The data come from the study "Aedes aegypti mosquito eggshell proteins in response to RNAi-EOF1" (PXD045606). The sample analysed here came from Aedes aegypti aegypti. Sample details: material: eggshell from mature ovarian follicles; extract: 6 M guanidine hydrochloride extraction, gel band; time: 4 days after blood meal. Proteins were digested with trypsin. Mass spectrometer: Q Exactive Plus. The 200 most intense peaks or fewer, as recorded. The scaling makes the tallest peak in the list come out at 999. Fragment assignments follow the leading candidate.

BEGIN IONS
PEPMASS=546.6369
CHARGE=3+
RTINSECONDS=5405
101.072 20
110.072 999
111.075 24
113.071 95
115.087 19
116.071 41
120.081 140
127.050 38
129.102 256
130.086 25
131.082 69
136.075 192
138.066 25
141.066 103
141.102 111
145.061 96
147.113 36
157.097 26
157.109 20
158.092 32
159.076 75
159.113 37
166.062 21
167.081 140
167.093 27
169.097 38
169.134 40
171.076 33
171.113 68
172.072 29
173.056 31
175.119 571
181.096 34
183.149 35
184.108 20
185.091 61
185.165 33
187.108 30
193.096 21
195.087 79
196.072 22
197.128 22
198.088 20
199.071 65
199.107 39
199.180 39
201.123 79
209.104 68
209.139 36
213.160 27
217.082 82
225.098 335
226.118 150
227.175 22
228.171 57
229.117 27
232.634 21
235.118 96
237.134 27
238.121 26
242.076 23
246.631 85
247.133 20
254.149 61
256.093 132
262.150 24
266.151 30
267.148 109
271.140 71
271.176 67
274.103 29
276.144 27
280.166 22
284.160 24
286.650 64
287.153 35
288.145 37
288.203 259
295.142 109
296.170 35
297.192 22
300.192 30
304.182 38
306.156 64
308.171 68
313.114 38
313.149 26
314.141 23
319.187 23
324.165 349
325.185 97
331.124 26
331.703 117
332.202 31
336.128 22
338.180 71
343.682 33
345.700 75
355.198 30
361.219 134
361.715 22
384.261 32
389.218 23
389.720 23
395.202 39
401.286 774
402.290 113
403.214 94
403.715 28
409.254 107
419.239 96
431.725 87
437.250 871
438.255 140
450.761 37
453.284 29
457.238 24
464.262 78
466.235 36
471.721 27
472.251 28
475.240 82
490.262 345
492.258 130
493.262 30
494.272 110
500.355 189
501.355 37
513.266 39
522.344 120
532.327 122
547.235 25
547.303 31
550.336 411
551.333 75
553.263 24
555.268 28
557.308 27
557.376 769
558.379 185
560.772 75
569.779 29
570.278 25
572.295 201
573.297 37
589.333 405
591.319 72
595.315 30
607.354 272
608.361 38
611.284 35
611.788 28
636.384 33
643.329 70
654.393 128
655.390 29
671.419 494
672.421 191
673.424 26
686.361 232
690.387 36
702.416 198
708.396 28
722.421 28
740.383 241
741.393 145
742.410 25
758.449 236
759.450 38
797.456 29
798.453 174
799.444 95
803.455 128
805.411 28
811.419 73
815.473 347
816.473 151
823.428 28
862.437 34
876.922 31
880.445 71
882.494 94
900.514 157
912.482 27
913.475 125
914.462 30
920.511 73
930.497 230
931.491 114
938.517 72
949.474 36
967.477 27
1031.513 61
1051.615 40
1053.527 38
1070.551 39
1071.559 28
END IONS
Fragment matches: 110.072: Imm-H; 111.075: Imm-H isotope; 127.050: int GS-18; 129.102: int GV-28; 131.082: int GT-28; 141.066: int GT-18; 145.061: int GS; 157.097: int GV; 157.109: y1-18; 158.092: y1-17; 159.076: int GT; 159.113: int SV-28; 169.097: int SV-18; 171.113: int LG; 172.072: int NG; 173.056: int DG; 175.119: y1; 185.165: int VL-28; 187.108: int SV; 199.071: int TD-18; 199.180: int LL-28; 213.160: int VL; 217.082: int TD; 225.098: b2; 227.175: int LL; 256.093: int GTD-18; 271.140: int NGV; 271.176: y2-17; 274.103: int GTD; 288.203: y2; 296.170: a3; 300.192: int SVL; 304.182: b6^2+; 306.156: b3-18; 324.165: b3; 331.124: int GTDG; 345.700: b7-18^2+; 384.261: y3-17; 401.286: y3; 402.290: y3 isotope; 403.214: b8-18^2+; 403.715: b8-18^2+ isotope; 409.254: a4; 419.239: b4-18; 431.725: b9-18^2+; 437.250: b4; 438.255: b4 isotope; 457.238: y9-17^2+; 475.240: b10-18^2+; 500.355: y4; 501.355: y4 isotope; 532.327: b5-18; 550.336: b5; 557.376: y5; 558.379: y5 isotope; 560.772: b12-18^2+; 569.779: b12^2+; 570.278: b12^2+ isotope; 607.354: b6; 608.361: b6 isotope; 654.393: y6-17; 671.419: y6; 672.421: y6 isotope; 673.424: y6 2nd isotope; 690.387: b7-18; 708.396: b7; 742.410: y15-17^2+; 758.449: y7; 759.450: y7 isotope; 797.456: y8-18; 805.411: b8-18; 815.473: y8; 816.473: y8 isotope; 823.428: b8; 862.437: b9-18; 880.445: b9; 912.482: y9-18; 913.475: y9-17; 930.497: y9; 949.474: b10-18; 967.477: b10; 1070.551: y11-18; 1071.559: y11-18 isotope
ID: HSVLLGTDGSNGVILR, probability 99%
Molecular formula: C70H120N22O23
Calculated monoisotopic mass: 1636.8897 Da
Precursor mass error: -0.5 ppm
Intensity explained: 60%
Bonds covered: 14 of 15